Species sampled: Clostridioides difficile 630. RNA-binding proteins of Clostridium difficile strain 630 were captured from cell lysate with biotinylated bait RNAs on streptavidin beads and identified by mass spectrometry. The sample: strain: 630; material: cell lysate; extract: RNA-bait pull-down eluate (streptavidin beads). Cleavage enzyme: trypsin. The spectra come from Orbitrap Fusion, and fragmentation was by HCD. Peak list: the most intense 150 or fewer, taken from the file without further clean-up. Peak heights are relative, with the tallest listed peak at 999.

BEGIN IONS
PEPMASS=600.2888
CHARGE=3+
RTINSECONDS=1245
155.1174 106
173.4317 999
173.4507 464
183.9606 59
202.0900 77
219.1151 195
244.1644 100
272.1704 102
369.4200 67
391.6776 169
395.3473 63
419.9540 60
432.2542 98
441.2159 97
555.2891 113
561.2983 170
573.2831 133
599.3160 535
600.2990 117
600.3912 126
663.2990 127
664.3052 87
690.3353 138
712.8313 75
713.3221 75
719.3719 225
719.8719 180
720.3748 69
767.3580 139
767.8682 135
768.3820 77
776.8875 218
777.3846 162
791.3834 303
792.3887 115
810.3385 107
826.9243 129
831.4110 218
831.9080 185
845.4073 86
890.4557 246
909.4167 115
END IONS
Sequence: M(ox)VDERYVVTEEERK - highly likely
Share of listed intensity explained: 35%; Backbone bonds with an ion: 8 of 13; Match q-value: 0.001; Protein's organism: Clostridioides difficile; Neutral mass: 1797.845 Da; Order not fixed by the main ion series: M1-V2, E4-Y6, E12-K14
Fragment annotation:
* 432.25 = y3
* 561.30 = y4
* 690.34 = y5
* 791.38 = y6
* 890.46 = y7
* 719.37 = y11++
* 776.89 = y12++
* 810.34 = b6
* 909.42 = b7
* 768.38 = y12-NH3++
* 845.41 = b7-CH4SO
* 219.12 = a2
* 719.87 = y11++ M+1
* 720.37 = y11++ M+2
* 777.38 = y12++ M+1
* 792.39 = y6 M+1